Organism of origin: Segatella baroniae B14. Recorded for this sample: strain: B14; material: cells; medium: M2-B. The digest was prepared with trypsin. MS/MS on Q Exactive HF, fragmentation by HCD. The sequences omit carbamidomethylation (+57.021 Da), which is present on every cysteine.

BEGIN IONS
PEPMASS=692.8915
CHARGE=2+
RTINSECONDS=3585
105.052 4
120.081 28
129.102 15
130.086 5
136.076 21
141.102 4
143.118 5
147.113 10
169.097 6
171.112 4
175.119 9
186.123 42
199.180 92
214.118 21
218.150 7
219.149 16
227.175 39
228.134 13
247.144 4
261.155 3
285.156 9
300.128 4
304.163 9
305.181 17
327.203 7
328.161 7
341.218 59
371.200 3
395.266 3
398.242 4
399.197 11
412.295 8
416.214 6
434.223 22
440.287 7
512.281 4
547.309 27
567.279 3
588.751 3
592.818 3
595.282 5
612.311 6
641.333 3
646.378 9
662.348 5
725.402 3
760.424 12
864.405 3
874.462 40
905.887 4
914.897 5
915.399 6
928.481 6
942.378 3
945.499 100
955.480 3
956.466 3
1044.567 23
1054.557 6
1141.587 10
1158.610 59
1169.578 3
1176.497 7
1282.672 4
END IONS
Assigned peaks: 147.113 -> y1; 218.150 -> y2; 305.181 -> y3; 434.223 -> y4; 547.309 -> y5; 646.378 -> y6; 760.424 -> y7; 874.462 -> y8; 945.499 -> y9; 1044.567 -> y10; 1158.610 -> y11; 227.175 -> b2; 341.218 -> b3; 440.287 -> b4; 129.102 -> y1-H2O; 130.086 -> y1-NH3; 416.214 -> y4-H2O; 928.481 -> y9-NH3; 1141.587 -> y11-NH3; 199.180 -> a2; 412.295 -> a4; 143.118 -> int. VA-CO; 171.112 -> int. VA; 186.123 -> int. NV-CO; 214.118 -> int. NV; 228.134 -> int. IN; 285.156 -> int. NVA; 300.128 -> int. ANN; 327.203 -> int. INV; 328.161 -> int. NNV; 398.242 -> int. INVA; 399.197 -> int. NVAN
Putative peptide: LINVANNVIESAK
Confidence: 99%
PTMs: none
Theoretical neutral mass: 1383.7722 Da
Precursor error: -2.7 ppm
Intensity explained: 78%
Cleavages seen: 11 of 12
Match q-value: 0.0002
Species: Segatella baroniae
Observed mass: 1383.768 Da